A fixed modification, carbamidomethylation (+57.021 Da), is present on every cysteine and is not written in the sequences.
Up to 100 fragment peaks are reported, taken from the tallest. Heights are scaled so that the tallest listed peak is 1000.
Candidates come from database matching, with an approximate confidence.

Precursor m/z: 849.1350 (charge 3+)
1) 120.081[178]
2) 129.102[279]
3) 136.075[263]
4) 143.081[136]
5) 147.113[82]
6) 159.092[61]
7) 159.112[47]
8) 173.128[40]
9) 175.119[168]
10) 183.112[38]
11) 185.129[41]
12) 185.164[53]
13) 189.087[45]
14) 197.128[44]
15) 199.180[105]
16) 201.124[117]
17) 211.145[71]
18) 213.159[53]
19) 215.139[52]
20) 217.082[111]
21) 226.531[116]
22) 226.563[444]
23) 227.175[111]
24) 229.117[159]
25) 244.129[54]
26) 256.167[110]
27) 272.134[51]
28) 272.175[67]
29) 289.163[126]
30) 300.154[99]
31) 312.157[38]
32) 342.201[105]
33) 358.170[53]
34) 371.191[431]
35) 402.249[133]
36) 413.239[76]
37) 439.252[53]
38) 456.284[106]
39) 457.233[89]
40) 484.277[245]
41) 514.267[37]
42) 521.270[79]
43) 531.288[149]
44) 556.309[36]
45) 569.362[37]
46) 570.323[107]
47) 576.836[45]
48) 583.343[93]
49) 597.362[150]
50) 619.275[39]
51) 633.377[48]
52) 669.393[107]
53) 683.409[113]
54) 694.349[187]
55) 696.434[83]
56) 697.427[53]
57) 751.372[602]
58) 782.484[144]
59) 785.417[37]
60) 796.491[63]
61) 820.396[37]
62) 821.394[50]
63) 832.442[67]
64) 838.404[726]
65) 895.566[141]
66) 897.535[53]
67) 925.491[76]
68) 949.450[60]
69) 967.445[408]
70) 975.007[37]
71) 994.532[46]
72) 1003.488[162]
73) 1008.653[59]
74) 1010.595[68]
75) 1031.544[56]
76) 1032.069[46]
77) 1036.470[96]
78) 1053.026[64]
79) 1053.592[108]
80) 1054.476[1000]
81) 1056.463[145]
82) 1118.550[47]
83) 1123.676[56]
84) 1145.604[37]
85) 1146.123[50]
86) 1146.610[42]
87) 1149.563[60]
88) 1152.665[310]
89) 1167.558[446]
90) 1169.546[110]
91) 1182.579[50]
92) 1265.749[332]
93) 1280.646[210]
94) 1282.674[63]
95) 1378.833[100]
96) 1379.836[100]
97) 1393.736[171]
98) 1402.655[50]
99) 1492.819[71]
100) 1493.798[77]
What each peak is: 175.119 y1, 289.163 y2, 402.249 y3, 531.288 y4, 694.349 y5, 751.372 y6, 838.404 y7, 967.445 y8, 1054.476 y9, 1167.558 y10, 1280.646 y11, 1393.736 y12, 1492.819 y13, 975.007 y17++, 1031.544 y18++, 1145.604 y20++, 143.081 b2, 256.167 b3, 371.191 b4, 484.277 b5, 597.362 b6, 696.434 b7, 925.491 b9, 1053.592 b10, 1152.665 b11, 576.836 b11++, 1265.749 b12, 633.377 b12++, 1378.833 b13, 272.134 y2-NH3, 514.267 y4-NH3, 820.396 y7-H2O, 821.394 y7-NH3, 949.450 y8-H2O, 1036.470 y9-H2O, 1149.563 y10-H2O, 456.284 a5, 569.362 a6, 173.128 int(LS-CO), 183.112 int(LS-H2O), 185.129 int(AI), 185.164 int(LV-CO), 189.087 int(SE-CO), 199.180 int(IL-CO), 201.124 int(LS), 213.159 int(LV), 217.082 int(SE), 227.175 int(IL), 229.117 int(ID), 244.129 int(DK), 300.154 int(AID), 342.201 int(IDI), 358.170 int(NDK), 413.239 int(AIDI), 136.075 immonium Y, 1379.836 b13 M+1
Best candidate: AAIDILVNDKVLLLSESGYEINR, confident, 99%
Error: +1.3 ppm
Bonds covered: 20 of 22
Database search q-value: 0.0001
Organism: Fervidobacterium pennivorans
Stretches of unproven order: N8-D9

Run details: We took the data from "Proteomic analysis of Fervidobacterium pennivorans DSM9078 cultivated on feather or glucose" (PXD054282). The sample derives from Fervidobacterium pennivorans DSM 9078. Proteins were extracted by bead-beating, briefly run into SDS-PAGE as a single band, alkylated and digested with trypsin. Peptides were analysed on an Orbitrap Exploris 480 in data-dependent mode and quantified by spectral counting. The proteins had been digested by trypsin. Instrument: Orbitrap Exploris 480.